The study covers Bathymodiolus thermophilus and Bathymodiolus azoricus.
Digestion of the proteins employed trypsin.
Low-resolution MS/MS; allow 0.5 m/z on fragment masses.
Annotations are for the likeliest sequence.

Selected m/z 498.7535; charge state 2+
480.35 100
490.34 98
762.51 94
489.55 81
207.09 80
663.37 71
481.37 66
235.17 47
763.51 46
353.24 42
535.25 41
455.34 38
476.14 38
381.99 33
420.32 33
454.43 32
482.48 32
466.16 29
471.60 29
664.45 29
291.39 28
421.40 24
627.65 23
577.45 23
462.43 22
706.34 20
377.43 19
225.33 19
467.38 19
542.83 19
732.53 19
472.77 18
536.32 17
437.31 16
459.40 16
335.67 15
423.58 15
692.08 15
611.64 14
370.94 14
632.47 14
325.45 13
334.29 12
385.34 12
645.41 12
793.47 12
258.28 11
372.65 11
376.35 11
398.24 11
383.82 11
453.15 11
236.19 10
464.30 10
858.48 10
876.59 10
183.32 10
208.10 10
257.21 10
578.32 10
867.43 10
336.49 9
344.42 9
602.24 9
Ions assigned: 207.09 -> a2; 235.17 -> b2; 291.39 -> y3; 334.29 -> b3; 381.99 -> y7^2; 420.32 -> y4; 455.34 -> y8^2; 462.43 -> b4; 489.55 -> precursor-18^2; 535.25 -> y5; 536.32 -> y5 iso1; 577.45 -> b5; 578.32 -> b5 iso1; 663.37 -> y6; 664.45 -> y6 iso1; 706.34 -> b6; 762.51 -> y7; 763.51 -> y7 iso1; 793.47 -> b7
Proposed sequence: SFVKDESGK
Chance of being right: 99%
Close rivals: none found
Modified residues: none
Chemical formula: C43H69N11O16
Matched intensity: 44%
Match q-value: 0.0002
Order not fixed by the main ion series: G8-K9